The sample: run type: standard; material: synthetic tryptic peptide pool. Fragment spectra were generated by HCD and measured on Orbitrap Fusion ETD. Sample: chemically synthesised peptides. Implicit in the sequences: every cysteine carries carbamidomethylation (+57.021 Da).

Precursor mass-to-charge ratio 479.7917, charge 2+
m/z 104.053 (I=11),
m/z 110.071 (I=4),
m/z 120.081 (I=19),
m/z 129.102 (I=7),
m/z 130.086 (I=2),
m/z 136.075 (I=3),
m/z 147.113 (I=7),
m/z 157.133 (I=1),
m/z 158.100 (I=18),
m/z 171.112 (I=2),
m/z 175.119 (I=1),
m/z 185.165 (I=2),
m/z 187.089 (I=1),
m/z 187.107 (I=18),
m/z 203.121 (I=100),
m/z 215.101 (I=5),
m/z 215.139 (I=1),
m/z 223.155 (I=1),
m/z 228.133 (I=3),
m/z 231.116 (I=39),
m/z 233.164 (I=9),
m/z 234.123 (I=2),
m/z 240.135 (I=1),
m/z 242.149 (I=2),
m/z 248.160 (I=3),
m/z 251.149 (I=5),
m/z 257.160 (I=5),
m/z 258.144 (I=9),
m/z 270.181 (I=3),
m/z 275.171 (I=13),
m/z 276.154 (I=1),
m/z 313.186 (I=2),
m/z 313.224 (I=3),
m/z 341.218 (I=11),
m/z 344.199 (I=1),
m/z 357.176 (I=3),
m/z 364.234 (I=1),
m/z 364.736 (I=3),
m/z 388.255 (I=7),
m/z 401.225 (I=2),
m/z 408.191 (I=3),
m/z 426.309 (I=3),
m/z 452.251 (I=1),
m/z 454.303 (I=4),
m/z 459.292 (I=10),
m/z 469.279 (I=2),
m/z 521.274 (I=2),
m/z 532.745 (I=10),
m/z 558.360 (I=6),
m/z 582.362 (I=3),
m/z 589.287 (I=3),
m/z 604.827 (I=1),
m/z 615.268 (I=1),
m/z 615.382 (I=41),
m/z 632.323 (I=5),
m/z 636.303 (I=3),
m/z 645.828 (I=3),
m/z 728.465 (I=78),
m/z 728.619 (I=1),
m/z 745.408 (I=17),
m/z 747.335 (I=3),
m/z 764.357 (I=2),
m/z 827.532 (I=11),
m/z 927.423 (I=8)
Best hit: MVLGVAIQK (99%)
Calculated monoisotopic mass: 957.5681 Da | Intensity explained: 67% | Backbone bonds with an ion: 8 of 8 | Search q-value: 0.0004 | Measured neutral mass: 957.569 Da | Specificity: one end was not made by the enzyme
Fragment ions: immonium M at 104.053, y1-H2O at 129.102, y1-NH3 at 130.086, y1 at 147.113, internal LG at 171.112, a2 at 203.121, internal GVA at 228.133, b2 at 231.116, internal IQ at 242.149, y2-H2O at 257.160, y2-NH3 at 258.144, internal VLG at 270.181, y2 at 275.171, internal AIQ at 313.186, internal LGVA at 341.218, b3 at 344.199, y7^2 at 364.736, y3 at 388.255, b4 at 401.225, y4 at 459.292, y5 at 558.360, y6 at 615.382, y7 at 728.465, y8 at 827.532